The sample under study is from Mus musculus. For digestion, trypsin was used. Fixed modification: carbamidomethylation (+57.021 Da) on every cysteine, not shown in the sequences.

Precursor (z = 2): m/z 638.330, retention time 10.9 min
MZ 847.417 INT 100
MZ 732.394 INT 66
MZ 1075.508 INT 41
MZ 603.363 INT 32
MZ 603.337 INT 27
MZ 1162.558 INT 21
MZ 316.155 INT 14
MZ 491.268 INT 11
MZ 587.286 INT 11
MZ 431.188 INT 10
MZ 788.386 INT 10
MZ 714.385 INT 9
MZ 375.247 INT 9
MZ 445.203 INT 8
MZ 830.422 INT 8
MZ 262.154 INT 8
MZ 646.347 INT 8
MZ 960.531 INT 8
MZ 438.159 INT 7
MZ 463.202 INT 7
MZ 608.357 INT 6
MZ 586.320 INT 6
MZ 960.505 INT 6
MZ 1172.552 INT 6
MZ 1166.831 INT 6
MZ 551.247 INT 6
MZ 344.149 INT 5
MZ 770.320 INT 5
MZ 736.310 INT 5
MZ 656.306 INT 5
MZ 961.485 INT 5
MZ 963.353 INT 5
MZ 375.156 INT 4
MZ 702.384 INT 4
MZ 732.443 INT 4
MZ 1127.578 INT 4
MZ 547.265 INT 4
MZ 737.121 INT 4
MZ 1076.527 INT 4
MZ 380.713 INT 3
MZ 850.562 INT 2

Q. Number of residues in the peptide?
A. 11 residues long.

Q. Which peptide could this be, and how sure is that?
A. LSDIDELDLSR (99%)

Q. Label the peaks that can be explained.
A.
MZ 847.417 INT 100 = y7
MZ 732.394 INT 66 = y6
MZ 1075.508 INT 41 = y9
MZ 603.363 INT 32 = ?
MZ 603.337 INT 27 = y5
MZ 1162.558 INT 21 = y10
MZ 316.155 INT 14 = b3
MZ 491.268 INT 11 = ?
MZ 587.286 INT 11 = ?
MZ 431.188 INT 10 = ?
MZ 788.386 INT 10 = ?
MZ 714.385 INT 9 = y6-H2O
MZ 375.247 INT 9 = ?
MZ 445.203 INT 8 = ?
MZ 830.422 INT 8 = ?
MZ 262.154 INT 8 = y2
MZ 646.347 INT 8 = ?
MZ 960.531 INT 8 = ?
MZ 438.159 INT 7 = ?
MZ 463.202 INT 7 = ?
MZ 608.357 INT 6 = ?
MZ 586.320 INT 6 = y5-NH3
MZ 960.505 INT 6 = y8
MZ 1172.552 INT 6 = ?
MZ 1166.831 INT 6 = ?
MZ 551.247 INT 6 = ?
MZ 344.149 INT 5 = DID internal
MZ 770.320 INT 5 = ?
MZ 736.310 INT 5 = ?
MZ 656.306 INT 5 = ?
MZ 961.485 INT 5 = ?
MZ 963.353 INT 5 = ?
MZ 375.156 INT 4 = ?
MZ 702.384 INT 4 = ?
MZ 732.443 INT 4 = ?
MZ 1127.578 INT 4 = ?
MZ 547.265 INT 4 = ?
MZ 737.121 INT 4 = ?
MZ 1076.527 INT 4 = ?
MZ 380.713 INT 3 = ?
MZ 850.562 INT 2 = ?